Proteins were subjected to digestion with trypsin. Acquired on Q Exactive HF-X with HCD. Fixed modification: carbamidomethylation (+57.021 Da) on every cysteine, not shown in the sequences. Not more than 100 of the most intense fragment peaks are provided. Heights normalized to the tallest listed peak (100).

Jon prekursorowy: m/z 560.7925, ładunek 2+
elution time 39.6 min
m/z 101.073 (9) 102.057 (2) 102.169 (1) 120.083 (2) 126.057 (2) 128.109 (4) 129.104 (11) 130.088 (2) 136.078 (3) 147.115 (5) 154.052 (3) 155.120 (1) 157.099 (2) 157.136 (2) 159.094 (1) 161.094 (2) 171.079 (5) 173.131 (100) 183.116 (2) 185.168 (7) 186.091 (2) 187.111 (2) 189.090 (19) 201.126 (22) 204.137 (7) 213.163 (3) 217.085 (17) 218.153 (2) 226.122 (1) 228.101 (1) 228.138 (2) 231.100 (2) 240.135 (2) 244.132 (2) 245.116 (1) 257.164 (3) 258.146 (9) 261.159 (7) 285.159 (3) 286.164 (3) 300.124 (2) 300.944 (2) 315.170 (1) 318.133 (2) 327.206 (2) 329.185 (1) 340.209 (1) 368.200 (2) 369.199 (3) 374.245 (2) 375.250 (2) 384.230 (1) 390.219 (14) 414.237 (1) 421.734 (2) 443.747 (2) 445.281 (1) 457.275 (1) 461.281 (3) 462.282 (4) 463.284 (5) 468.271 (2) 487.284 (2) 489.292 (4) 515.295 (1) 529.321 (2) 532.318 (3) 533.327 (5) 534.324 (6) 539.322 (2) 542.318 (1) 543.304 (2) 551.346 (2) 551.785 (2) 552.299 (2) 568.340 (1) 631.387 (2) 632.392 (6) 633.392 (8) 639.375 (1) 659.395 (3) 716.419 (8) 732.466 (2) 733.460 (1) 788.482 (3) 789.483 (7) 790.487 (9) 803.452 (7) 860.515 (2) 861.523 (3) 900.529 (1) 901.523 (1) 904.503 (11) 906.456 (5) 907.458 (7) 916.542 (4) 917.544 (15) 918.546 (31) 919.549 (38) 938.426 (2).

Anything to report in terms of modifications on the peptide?
No, nothing to report.

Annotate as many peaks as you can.
147.12 = y1 | 204.14 = y2 | 390.22 = y3 | 489.29 = y4 | 659.40 = y6 | 716.42 = y7 | 803.45 = y8 | 904.50 = y9 | 217.09 = b2 | 318.13 = b3 | 129.10 = y1-H2O | 130.09 = y1-NH3 | 187.11 = y2-NH3 | 543.30 = y5-NH3 | 443.75 = y9-H2O++ | 300.12 = b3-H2O | 189.09 = a2 | 551.79 = parent-H2O++ | 102.06 = immonium E | 159.09 = immonium W

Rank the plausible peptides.
#1 SETSGVAVWGK [confident]

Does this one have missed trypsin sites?
No.